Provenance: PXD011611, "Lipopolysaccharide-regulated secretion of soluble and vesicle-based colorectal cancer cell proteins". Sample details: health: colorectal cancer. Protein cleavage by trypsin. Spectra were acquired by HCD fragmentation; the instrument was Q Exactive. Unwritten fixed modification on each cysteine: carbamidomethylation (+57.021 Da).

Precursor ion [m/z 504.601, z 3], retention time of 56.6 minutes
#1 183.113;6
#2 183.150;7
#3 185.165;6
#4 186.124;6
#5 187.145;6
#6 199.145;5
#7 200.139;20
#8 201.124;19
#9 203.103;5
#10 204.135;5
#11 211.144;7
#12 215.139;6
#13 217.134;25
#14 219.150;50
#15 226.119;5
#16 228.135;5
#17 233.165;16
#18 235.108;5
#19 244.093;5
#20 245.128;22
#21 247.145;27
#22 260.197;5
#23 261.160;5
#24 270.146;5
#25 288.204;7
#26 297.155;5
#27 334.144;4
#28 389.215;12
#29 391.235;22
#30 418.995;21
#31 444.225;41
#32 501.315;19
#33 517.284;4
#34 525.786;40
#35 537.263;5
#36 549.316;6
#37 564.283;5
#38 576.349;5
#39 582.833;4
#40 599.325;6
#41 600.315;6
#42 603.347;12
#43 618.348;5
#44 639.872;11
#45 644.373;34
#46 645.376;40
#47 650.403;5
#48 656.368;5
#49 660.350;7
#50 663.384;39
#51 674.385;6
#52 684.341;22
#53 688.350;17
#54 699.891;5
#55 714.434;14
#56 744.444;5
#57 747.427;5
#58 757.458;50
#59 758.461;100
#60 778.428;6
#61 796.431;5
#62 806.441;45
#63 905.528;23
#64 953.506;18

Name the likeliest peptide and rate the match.
QSVFPFE(+14.02)SGKPFK
Estimated probability: 90%

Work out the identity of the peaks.
y3+ 391.235
y5+ 576.349
y6+ 663.384
y7+ 806.441
y8+ 953.506
y9++ 525.786
y10++ 599.325
y6-H2O+ 645.376
b3-H2O+ 297.155
b4-H2O+ 444.225
b6-H2O+ 688.350

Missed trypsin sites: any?
None present.

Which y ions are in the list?
y3, y5, y6, y7, y8, y9 and y10.

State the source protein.
Galectin-3 (LGALS3, P17931), residues 187 to 199.